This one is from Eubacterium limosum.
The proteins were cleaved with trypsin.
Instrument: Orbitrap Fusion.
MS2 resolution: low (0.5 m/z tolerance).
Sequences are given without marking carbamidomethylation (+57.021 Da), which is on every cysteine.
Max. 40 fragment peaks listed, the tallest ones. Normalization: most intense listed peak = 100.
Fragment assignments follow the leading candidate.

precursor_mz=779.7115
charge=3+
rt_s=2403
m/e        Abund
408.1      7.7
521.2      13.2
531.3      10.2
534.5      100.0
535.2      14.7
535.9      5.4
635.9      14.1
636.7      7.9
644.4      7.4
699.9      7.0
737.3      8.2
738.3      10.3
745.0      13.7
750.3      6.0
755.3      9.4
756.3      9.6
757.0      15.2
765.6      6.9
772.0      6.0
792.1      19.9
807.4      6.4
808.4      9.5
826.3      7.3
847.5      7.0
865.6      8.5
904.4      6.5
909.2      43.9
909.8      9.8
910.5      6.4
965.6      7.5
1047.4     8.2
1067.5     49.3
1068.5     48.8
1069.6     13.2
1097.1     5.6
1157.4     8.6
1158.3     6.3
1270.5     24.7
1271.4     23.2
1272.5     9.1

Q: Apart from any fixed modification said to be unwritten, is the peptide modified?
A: None to report.

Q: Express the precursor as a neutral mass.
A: Taking the proton mass 1.00728 off the m/z and then multiplying by 3 gives 2336.113 Da.

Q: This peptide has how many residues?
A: Residue count: 20.

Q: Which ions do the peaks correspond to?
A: 531.3 y5, 644.4 y6 +I, 807.4 y7 +Y, 1067.5 y9 +PY, 534.5 y9^2+, 756.3 y13^2+, 792.1 y14^2+ +A, 865.6 y15^2+ +F, 909.2 y16^2+ +S, 965.6 y17^2+ +I, 1047.4 y18^2+ +Y, 408.1 b3 +DEY, 521.2 b4 +I, 755.3 b6 +SF, 826.3 b7 +A, 1157.4 b10 +NCG, 1270.5 b11 +L, 635.9 b11^2+, 765.6 b13^2+ +PY, 847.5 b14^2+ +Y, 737.3 b6-H2O, 738.3 b6-NH3, 808.4 b7-H2O, 1158.3 b10 isotope, 1271.4 b11 isotope

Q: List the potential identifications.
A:
1. DEYISFANCGLPYYIGDVIK [99%]

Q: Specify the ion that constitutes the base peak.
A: m/z 534.5 is labelled y9^2+, which refers to the last 9 residues (PYYIGDVIK), charge 2+.

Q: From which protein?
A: Pyridine nucleotide-disulfide oxidoreductase (B2M23_01280, A0AAC9QRD9), residues 35 to 54 (shared; other genes: 2).

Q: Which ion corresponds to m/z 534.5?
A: You are looking at y9^2+ at m/z 534.5, which corresponds to the last 9 residues (PYYIGDVIK), charge 2+.